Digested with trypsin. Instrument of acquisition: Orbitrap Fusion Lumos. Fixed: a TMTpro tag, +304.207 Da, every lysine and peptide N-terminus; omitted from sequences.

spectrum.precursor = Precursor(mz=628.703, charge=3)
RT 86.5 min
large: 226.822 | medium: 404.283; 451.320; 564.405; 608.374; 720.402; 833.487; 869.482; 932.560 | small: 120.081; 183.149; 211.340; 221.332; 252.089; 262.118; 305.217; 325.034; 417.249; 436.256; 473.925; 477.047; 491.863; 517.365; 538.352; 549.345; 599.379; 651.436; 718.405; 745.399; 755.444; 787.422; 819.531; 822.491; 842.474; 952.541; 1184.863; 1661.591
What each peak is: cleaved tag = 305.22 | b1 = 436.26 | y1 = 451.32 | b2 = 549.35 | y2 = 564.41 | b4 = 720.40 | b5 = 833.49 | b6 = 932.56 | y5 = 952.54
Shortlist:
1. MIGNLVMEQLK (secure, 99%)
Modifications: only the fixed ones | Elemental formula: C71[13C]14H148N16[15N]4O22S2 | Monoisotopic mass: 1883.0870 Da | Share of listed intensity explained: 34% | Backbone bonds with an ion: 7 of 10 | Order not shown by the fragments: G3-N4, M7-Q9